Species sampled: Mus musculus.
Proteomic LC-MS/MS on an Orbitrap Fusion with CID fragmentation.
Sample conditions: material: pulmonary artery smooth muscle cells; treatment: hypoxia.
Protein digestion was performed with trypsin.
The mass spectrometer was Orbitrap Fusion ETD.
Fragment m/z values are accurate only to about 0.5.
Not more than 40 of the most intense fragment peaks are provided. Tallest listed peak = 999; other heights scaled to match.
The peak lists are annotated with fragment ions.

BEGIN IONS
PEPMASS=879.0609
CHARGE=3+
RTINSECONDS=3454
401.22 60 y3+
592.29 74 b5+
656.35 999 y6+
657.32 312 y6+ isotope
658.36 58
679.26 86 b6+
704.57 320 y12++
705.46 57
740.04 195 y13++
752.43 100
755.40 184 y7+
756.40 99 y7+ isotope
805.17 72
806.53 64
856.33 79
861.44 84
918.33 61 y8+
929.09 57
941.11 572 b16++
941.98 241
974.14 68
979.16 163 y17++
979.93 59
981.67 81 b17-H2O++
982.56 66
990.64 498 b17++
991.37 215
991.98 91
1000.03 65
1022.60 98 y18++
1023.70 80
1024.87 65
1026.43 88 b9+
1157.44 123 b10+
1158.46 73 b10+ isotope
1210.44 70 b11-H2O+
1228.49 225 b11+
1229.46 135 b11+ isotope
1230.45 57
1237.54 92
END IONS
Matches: {"YADIESPSYMAPYDNYVPSAPER": 0.90}
Monoisotopic mass: 2634.1584 Da
Precursor mass error: +0.9 ppm
Share of listed intensity explained: 73%
Backbone bonds with an ion: 9 of 22
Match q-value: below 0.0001
Protein match: Platelet-derived growth factor receptor beta (Pdgfrb, P05622)
Location: 762-784
Observed mass: 2634.161 Da
Order not shown by the fragments: Y1-E5, P7-Y9, P12-N15, P18-A20, P21-R23